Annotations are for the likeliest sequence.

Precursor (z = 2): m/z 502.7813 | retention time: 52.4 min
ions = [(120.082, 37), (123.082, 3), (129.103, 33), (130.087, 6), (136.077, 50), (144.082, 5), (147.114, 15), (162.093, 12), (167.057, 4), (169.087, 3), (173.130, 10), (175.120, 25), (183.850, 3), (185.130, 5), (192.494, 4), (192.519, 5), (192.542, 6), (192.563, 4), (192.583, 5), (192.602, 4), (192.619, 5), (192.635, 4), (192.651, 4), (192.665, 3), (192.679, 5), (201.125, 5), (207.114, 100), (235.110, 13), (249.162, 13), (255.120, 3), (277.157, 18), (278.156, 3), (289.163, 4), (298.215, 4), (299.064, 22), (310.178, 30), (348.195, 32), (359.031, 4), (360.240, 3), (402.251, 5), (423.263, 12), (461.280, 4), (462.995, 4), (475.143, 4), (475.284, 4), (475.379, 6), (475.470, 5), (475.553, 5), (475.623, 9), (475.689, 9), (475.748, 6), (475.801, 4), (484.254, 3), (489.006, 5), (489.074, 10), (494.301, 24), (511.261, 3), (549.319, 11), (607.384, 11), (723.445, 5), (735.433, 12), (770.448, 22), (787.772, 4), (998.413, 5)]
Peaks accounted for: 147.114 (y1 +K) | 310.178 (y2 +Y) | 423.263 (y3 +L) | 494.301 (y4 +A) | 607.384 (y5 +L) | 770.448 (y6 +Y) | 235.110 (b2 +SF) | 511.261 (b4 +YL) | 129.103 (y1-H2O) | 130.087 (y1-NH3) | 207.114 (a2) | 185.130 (internal LA) | 249.162 (internal YL-CO) | 277.157 (internal YL) | 298.215 (internal LAL) | 348.195 (internal YLA) | 461.280 (internal YLAL) | 120.082 (imm(F)) | 136.077 (imm(Y))
Peptide: SFYLALYK
Est. probability: 99%
Mods: none
Explained intensity: 61%
Neutral mass: 1003.548 Da

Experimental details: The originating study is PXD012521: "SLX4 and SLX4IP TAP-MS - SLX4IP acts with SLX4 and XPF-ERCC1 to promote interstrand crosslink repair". In terms of species, the sample is from Homo sapiens. Streptavidin then S-protein bead tandem affinity purification from HEK293T lysates; SDS-PAGE, in-gel trypsin digestion; nanoLC (Reprosil C18, 75-min gradient) on Q Exactive Plus, data-dependent MS/MS. Recorded for this sample: strain: HEK293T; material: cells; genotype: stable expression of C-terminal SFB-tagged SLX4IP; treatment: mitomycin C; dose: 100 ng/ml; time: 24 h; extract: tandem affinity purification (streptavidin and S-protein beads). Protein cleavage by trypsin. For these spectra the fragmentation method was HCD.